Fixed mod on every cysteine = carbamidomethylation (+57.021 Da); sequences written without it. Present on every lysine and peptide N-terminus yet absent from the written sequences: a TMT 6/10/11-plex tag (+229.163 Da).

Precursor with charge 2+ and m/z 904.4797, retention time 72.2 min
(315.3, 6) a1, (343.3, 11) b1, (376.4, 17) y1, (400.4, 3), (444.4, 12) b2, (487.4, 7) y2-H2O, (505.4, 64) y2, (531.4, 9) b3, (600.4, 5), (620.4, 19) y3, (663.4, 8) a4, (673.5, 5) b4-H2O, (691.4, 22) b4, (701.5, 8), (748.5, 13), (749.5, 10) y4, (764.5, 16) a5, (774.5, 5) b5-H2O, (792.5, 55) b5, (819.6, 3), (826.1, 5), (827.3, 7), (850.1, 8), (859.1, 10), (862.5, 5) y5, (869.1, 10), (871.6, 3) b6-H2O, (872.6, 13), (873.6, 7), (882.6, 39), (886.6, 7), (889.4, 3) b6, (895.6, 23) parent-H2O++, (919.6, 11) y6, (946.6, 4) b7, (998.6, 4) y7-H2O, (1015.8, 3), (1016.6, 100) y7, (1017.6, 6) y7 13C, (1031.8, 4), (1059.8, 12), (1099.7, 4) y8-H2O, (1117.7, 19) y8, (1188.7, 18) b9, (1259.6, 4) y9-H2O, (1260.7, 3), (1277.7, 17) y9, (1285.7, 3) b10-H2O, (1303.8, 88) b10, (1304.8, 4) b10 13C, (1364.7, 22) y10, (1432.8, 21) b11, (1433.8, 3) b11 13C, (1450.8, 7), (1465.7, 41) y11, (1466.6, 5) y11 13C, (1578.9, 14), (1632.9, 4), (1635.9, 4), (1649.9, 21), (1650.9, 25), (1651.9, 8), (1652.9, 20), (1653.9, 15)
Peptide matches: {"LTSCTPGLEDEK": "confident, 99%"}
Molecular formula: C71[13C]8H132N16[15N]2O27S | Theoretical neutral mass: 1806.9439 Da | Mass error: +0.5 ppm | Intensity explained: 71% | Bond coverage: 11 of 11 | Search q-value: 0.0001 | Protein: Nesprin-2 (SYNE2, Q8WXH0) | Location: 6347-6358 | Taxon: Homo sapiens | Measured neutral mass: 1806.945 Da | Order taken from the database: none

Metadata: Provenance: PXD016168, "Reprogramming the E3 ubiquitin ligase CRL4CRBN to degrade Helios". This one is from Homo sapiens. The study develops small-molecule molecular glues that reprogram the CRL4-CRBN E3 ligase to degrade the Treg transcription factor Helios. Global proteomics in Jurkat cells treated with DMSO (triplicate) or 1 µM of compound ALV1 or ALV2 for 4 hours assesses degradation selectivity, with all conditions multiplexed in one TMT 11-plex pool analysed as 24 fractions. The sample: run type: fraction series; strain: Jurkat; material: cells; health: T-cell acute lymphoblastic leukemia cell line; time: 4 hours; tmt channels: vehicle (DMSO) x3, ALV1 1 µM, ALV2 1 µM; fraction: 17. The protein sample was treated with trypsin for digestion. MS/MS on Orbitrap Fusion Lumos, fragmentation by CID. Fragments were measured at unit resolution, so match them within 0.5 m/z.